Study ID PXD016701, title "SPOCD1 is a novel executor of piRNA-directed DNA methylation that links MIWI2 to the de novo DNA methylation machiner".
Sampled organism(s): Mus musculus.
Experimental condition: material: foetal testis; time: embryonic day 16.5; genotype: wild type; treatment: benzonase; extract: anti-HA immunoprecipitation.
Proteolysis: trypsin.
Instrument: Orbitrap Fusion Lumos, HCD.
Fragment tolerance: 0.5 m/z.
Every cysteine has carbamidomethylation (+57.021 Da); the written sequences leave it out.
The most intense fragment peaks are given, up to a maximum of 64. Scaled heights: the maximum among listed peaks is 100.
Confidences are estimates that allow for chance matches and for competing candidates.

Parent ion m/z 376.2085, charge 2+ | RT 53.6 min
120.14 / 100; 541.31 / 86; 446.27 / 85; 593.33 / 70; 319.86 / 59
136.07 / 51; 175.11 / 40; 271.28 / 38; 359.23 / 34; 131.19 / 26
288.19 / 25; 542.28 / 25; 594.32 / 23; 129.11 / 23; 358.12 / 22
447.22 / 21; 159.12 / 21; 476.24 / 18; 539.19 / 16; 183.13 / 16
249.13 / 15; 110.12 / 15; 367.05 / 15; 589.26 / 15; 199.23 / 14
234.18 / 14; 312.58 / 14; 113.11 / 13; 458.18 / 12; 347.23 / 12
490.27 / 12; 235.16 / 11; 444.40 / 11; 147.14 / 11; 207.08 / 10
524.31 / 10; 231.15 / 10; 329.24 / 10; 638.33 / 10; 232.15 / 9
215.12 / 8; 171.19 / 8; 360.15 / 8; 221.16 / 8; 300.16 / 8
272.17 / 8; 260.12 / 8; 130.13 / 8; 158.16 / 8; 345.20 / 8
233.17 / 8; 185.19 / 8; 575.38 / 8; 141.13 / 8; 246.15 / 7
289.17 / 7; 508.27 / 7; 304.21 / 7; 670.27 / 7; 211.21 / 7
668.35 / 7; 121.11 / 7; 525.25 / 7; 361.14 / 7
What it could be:
- GTFSALR | 0.99
PTMs: none | Monoisotopic mass: 750.4024 Da | Intensity explained: 36% | Backbone bonds with an ion: 5 of 6 | From protein: Slit homolog 2 protein (Slit2, Q9R1B9) | Position in protein: 414-420 | Residues whose order the peaks leave open: G1-T2
Annotation: 120.14 [immonium F], 141.13 [b2-H2O], 159.12 [b2], 175.11 [y1], 288.19 [y2], 359.23 [y3], 360.15 [y3 13C], 446.27 [y4], 447.22 [y4 13C], 575.38 [y5-H2O], 593.33 [y5], 594.32 [y5 13C]